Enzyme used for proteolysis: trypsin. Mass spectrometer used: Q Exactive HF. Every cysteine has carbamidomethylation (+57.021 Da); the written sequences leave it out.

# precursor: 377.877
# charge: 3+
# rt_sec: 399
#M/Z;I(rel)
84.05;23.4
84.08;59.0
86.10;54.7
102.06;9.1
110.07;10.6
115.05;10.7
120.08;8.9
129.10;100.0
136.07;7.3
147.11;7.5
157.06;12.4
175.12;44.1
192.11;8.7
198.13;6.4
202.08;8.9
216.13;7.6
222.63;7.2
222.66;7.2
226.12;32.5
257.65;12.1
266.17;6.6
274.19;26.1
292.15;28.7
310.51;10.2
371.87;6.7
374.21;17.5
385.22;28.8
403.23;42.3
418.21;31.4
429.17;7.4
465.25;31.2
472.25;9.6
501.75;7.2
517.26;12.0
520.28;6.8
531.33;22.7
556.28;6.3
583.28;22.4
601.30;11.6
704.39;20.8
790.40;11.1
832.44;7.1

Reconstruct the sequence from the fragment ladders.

The precursor is at m/z 377.877, its charge is 3+, and its neutral mass is 1130.609 Da.

y series, reading in from the C-terminus, initial value water plus a proton (19.018):
y1 175.12: +156.10 = R
y2 274.19: +99.07 = V
y3 403.23: +129.04 = E
y4 531.33: +128.10 = K
How far from the last y ion to MH+? 600.29 = an unresolved gap

b-ion ladder, read starting at the N-terminus, from a single proton (1.007):
b(n) 385.22: +384.21 = an unresolved gap
b(n) 472.25: +87.03 = S
b(n) 601.30: +129.05 = E

Together the steps give [384.21 Da]SEKEVR, with each open stretch written as its mass.

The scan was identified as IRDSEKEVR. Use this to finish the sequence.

IRD weighs 384.212, for the gap of 384.21.
The peptide's calculated mass is 1130.604 Da.

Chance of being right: 99%
Peak assignments:
84.05: imm E-H2O
84.08: imm K-NH3
86.10: imm L/I
102.06: imm E
175.12: y1
257.65: y4-NH3^2
266.17: y4^2
274.19: y2
292.15: b5-H2O^2
371.87: prec-H2O^3
374.21: y6^2
385.22: b3
403.23: y3
472.25: b4
531.33: y4
583.28: b5-H2O
601.30: b5